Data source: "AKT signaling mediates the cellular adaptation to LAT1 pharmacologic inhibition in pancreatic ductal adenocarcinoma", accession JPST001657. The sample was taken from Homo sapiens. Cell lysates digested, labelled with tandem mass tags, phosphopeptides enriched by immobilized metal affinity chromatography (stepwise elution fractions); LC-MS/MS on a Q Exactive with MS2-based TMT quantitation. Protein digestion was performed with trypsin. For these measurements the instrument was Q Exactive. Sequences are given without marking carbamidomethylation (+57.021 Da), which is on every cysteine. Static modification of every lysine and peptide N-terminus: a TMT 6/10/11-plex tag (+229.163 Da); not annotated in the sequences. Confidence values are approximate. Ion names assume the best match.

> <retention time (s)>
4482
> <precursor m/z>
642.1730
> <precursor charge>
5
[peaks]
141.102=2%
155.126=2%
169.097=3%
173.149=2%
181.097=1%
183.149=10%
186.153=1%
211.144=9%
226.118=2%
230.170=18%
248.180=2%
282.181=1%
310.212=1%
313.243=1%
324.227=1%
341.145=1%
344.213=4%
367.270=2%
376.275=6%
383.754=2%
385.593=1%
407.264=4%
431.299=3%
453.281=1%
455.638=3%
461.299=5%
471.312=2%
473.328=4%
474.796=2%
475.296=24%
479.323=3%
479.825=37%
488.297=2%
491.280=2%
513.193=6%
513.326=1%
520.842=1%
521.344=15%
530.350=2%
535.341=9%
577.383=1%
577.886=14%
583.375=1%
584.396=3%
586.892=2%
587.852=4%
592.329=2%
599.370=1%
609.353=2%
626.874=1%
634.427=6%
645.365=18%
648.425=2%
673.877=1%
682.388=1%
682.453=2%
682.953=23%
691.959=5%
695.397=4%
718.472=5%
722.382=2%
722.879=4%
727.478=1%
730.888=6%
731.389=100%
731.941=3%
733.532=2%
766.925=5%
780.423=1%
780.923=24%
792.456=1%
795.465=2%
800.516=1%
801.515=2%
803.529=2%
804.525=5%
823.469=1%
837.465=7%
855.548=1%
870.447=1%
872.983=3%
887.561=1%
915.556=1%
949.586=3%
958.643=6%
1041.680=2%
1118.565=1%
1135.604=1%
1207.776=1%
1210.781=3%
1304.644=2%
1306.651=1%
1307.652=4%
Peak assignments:
  376.275 y1+
  733.532 y2+
  367.270 y2++
  431.299 y3++
  958.643 y4+
  479.825 y4++
  626.874 y6++
  731.941 y8++
  488.297 y8+++
  344.213 b1+
  491.280 b2+
  592.329 b3+
  949.586 b4+
  475.296 b4++
  587.852 b6++
  645.365 b7++
  673.877 b8++
  731.389 b9++
  780.923 b10++
  837.465 b11++
  872.983 b12++
  471.312 y4-NH3++
  1041.680 y5-H3PO4+
  521.344 y5-H3PO4++
  577.886 y6-H3PO4++
  634.427 y7-H3PO4++
  682.953 y8-H3PO4++
  718.472 y9-H3PO4++
  722.382 b9-H2O++
  722.879 b9-NH3++
  141.102 int(AP-CO)
  169.097 int(AP)
  183.149 int(PL-CO)
  211.144 int(PL)
  226.118 int(PQ)
  282.181 int(IAP)
  324.227 int(PLI)
  341.145 int(PQD)
  513.193 int(PQDGD)
  583.375 int(KPQ)
  230.170 intact tag
Sequence: NFTKPQDGDVIAPLIT[Phospho]PQKK
Confidence in the match: secure, 99%
Modifications: phosphorylation on T16 | Elemental formula: C132[13C]16H245N30[15N]4O41P | Organism: Homo sapiens | Observed mass: 3205.829 Da